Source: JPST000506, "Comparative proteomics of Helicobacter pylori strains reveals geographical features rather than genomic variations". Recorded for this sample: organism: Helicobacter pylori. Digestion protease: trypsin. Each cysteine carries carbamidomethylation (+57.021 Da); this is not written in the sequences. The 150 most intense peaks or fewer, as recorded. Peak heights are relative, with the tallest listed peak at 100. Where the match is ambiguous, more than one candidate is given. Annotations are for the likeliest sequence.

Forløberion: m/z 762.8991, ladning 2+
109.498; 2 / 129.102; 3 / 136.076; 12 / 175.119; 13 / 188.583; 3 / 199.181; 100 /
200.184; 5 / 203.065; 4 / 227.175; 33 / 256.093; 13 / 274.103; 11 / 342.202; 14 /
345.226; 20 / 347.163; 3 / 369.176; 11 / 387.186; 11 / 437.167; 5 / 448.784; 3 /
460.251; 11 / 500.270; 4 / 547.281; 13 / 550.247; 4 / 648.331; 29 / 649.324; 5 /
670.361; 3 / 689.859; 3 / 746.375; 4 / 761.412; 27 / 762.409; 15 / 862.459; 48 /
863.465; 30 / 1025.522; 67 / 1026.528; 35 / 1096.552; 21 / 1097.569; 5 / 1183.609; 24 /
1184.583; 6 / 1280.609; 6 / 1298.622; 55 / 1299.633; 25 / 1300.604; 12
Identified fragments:
175.12 y1
345.23 y3
460.25 y4
547.28 y5
648.33 y6
862.46 y8
1025.52 y9
1096.55 y10
1183.61 y11
1298.62 y12
227.18 b2
342.20 b3
500.27 b5
1280.61 y12-H2O
746.38 b7-H2O
199.18 a2
203.07 internal DS
256.09 internal DSA-H2O
274.10 internal DSA
387.19 internal IDSA
437.17 internal DSAY
136.08 Imm-Y
200.18 a2 M+1
863.47 y8 M+1
1026.53 y9 M+1
1299.63 y12 M+1
Plausible peptides: {"IIDSAYTLTSDVAR": 0.65, "IIDSAYTITSDVAR": 0.35}
These differ only by I and L, which have the same mass.
Observed mass: 1523.784 Da